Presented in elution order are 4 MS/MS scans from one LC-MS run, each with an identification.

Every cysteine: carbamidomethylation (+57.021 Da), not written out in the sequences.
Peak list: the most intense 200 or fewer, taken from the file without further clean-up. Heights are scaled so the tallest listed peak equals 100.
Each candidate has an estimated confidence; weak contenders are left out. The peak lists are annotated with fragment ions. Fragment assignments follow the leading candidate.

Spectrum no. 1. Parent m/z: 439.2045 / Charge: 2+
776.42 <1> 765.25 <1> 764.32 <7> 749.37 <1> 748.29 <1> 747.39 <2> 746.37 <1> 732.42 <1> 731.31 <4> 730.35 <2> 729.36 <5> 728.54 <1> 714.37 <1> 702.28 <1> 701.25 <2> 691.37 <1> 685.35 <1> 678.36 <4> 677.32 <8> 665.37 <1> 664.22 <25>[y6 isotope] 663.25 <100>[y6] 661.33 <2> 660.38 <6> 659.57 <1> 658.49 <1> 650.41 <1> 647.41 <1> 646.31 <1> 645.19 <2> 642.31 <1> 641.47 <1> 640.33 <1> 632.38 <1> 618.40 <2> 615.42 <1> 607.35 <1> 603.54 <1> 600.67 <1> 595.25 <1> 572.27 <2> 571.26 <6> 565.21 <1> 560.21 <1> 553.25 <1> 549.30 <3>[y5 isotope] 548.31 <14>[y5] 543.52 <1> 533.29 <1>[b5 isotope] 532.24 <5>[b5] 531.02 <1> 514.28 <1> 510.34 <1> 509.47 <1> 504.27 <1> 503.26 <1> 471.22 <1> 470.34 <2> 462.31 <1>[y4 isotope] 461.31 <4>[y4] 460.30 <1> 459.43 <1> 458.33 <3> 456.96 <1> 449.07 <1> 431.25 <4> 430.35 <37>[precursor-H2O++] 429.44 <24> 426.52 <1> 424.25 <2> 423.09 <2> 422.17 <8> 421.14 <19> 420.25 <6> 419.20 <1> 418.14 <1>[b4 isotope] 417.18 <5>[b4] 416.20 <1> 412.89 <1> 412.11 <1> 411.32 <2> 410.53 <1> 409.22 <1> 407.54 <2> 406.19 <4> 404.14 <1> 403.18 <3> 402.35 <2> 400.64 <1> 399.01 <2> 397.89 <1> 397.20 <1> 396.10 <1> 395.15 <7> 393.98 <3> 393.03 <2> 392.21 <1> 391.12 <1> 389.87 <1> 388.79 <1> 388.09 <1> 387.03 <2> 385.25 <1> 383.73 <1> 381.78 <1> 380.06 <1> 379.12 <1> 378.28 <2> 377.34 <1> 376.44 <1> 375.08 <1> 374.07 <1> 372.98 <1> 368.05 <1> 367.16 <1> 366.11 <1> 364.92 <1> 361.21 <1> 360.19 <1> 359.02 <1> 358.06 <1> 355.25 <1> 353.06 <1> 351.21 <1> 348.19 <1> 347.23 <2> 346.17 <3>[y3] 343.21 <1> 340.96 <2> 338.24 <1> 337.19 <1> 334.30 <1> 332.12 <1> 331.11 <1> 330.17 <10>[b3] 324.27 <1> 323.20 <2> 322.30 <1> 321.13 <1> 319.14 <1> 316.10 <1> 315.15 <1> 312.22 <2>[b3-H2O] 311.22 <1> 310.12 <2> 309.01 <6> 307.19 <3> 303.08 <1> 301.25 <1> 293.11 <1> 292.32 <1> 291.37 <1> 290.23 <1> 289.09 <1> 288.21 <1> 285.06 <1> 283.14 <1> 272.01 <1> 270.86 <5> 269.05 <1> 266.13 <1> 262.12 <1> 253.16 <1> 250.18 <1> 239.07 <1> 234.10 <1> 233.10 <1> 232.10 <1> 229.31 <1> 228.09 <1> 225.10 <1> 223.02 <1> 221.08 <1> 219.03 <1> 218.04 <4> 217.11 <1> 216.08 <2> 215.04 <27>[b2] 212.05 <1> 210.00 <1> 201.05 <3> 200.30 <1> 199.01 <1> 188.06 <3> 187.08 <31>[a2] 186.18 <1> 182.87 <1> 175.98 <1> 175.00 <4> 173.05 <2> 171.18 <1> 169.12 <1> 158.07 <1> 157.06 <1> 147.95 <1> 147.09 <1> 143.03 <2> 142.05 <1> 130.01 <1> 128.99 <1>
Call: TLDSDNGR
Match probability: 98%
Close rivals: none found

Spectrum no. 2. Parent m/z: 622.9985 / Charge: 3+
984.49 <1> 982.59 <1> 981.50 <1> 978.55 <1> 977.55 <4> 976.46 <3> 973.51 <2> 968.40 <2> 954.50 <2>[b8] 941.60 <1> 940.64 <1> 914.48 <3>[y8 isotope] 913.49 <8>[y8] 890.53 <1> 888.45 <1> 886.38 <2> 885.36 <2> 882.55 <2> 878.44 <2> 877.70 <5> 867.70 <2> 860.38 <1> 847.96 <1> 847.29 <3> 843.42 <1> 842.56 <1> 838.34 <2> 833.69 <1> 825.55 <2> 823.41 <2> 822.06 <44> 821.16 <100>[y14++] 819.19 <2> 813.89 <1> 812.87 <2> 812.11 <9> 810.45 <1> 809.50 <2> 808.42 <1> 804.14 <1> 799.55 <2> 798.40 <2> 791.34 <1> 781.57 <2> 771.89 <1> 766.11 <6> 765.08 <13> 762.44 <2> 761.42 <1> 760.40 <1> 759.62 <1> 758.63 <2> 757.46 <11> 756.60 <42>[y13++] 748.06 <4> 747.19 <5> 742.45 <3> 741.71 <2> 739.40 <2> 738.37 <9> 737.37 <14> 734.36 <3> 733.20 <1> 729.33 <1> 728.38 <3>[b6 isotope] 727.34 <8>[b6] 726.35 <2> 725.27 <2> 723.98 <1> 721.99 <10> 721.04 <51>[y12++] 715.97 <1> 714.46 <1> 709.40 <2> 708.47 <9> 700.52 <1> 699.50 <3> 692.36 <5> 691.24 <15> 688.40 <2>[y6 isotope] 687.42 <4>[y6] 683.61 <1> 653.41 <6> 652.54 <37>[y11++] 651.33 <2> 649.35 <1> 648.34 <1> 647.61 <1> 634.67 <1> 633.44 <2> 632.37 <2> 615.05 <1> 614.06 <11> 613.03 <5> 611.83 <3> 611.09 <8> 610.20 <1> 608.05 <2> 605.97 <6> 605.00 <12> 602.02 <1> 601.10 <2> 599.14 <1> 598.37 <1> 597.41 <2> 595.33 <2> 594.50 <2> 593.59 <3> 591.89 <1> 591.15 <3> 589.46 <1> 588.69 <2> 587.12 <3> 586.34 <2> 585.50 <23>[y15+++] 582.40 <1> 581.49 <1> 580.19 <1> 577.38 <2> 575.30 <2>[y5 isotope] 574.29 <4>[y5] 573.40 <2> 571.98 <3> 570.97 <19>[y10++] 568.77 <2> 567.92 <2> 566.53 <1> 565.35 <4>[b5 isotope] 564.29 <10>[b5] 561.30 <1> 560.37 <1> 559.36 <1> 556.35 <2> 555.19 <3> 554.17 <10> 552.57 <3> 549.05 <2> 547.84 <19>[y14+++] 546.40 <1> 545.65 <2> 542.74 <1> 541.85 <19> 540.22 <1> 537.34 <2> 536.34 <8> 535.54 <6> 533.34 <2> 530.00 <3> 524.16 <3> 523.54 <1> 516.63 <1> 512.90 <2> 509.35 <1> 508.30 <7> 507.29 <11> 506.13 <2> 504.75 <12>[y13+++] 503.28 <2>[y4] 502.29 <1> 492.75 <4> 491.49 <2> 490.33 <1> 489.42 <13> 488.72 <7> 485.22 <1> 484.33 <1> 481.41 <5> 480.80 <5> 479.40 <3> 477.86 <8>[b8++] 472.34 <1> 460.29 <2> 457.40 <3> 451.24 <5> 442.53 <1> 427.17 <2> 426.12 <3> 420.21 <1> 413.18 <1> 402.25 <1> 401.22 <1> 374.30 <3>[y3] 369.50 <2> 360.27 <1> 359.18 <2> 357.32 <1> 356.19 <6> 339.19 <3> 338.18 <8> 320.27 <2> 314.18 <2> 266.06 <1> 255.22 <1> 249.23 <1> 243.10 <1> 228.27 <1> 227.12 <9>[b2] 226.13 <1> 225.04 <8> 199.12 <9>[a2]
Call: LLEAHYARPEIAEQAR
Match probability: 99%
Close rivals: none found

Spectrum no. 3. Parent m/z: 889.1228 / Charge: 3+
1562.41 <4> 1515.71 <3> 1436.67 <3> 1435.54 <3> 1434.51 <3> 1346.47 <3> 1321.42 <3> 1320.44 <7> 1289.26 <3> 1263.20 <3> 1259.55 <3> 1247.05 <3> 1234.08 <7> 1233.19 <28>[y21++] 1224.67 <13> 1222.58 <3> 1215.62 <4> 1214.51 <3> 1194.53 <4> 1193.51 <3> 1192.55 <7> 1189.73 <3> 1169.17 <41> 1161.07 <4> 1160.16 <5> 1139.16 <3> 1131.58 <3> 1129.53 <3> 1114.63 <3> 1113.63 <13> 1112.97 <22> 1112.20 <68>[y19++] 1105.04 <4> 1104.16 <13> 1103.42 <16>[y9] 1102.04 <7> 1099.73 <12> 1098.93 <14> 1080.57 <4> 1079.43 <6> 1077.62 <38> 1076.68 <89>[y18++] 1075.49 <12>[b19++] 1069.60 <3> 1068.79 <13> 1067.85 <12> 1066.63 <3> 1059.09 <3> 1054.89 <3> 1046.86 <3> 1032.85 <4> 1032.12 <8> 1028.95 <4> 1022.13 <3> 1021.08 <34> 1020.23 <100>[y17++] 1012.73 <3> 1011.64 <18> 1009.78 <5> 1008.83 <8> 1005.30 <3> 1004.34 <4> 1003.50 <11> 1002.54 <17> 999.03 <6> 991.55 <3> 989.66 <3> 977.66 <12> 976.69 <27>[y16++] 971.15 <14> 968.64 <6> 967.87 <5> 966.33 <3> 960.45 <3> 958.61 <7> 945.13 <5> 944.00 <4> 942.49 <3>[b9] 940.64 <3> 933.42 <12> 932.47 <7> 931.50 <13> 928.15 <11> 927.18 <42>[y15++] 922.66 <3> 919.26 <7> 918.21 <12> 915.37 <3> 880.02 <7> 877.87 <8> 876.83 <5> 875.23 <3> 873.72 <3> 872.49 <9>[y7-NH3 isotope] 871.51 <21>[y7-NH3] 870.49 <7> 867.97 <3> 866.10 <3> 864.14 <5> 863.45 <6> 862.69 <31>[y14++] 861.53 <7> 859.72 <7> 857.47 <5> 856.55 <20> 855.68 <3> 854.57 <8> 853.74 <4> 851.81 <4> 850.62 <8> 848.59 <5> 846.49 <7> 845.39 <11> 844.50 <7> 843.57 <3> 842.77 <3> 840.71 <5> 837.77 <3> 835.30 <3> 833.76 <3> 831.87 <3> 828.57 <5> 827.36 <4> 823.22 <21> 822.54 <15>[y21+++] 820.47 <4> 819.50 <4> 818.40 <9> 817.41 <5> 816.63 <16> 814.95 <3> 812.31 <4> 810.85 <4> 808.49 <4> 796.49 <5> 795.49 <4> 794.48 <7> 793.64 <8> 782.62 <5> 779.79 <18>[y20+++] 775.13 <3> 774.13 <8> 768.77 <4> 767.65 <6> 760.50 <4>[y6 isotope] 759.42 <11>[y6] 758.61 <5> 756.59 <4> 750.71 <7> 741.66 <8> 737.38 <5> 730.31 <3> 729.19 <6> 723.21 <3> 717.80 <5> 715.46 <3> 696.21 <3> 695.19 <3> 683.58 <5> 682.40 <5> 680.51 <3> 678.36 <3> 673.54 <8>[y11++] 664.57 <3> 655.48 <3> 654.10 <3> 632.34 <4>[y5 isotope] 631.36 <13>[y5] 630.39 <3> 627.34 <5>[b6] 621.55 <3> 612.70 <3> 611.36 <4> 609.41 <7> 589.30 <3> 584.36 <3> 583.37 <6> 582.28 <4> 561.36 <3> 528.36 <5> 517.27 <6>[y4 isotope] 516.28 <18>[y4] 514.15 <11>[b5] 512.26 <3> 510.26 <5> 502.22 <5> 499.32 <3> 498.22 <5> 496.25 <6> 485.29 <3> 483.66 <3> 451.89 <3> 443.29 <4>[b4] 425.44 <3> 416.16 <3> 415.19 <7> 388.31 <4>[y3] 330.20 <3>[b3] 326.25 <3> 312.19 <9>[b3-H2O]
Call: VTELALSVEHLQNQNTEKDQVNR
Match probability: 99%
Close rivals: none found

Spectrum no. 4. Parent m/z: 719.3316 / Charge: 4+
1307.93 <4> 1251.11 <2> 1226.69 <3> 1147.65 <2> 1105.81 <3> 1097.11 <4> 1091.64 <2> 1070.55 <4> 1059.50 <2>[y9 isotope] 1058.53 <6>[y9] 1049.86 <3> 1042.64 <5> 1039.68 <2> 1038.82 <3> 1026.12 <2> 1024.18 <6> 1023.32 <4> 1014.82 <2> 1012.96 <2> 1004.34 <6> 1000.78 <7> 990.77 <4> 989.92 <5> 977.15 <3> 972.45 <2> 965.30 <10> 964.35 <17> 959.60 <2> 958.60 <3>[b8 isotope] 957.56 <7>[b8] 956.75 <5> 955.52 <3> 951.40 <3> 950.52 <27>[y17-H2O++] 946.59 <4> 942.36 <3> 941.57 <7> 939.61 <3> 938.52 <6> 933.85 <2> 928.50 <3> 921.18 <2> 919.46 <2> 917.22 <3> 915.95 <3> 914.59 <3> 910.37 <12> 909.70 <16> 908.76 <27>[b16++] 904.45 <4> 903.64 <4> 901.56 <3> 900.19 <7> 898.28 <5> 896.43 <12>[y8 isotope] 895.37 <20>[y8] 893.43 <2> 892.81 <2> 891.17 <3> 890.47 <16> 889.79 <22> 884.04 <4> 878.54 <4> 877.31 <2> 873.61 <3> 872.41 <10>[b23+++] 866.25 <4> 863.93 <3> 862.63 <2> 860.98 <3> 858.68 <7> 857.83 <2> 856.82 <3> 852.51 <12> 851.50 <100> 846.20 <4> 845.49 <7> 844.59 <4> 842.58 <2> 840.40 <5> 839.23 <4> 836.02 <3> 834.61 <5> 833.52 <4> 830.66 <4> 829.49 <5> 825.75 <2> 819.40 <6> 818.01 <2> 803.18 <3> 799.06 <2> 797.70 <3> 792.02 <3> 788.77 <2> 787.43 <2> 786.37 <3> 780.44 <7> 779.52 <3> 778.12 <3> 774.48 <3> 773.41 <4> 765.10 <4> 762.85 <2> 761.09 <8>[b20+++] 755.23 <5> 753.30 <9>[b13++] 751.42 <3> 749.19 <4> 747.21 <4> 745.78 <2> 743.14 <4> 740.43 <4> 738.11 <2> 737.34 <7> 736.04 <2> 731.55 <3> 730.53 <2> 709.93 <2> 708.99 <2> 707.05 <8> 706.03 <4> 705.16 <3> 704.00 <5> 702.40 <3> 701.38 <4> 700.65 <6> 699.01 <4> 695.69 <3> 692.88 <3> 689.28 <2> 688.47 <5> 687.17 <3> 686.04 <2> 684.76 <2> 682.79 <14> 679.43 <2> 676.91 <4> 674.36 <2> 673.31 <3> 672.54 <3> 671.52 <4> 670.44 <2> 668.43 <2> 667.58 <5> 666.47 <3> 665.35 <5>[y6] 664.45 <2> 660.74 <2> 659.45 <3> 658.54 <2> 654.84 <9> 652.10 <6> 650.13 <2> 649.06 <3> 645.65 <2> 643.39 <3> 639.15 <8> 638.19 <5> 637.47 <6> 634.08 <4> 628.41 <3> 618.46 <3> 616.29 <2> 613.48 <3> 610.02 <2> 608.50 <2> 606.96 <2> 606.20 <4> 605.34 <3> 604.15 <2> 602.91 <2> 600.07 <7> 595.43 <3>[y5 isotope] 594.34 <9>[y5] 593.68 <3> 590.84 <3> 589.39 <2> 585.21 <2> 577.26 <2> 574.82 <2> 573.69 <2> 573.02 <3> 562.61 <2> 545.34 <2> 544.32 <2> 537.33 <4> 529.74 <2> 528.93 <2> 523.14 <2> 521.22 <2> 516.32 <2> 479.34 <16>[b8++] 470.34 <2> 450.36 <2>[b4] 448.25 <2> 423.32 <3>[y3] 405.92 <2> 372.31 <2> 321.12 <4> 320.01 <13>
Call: KAHLSICFPDYDGPNTYDDAGNYIK
Match probability: 99%
Close rivals: none found

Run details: Organism: Rattus norvegicus. Sample details: strain: Brown Norway; material: retina. The proteins had been digested by trypsin. Analysis was carried out on LTQ Orbitrap Velos. Expect fragment mass errors of up to 0.5 m/z.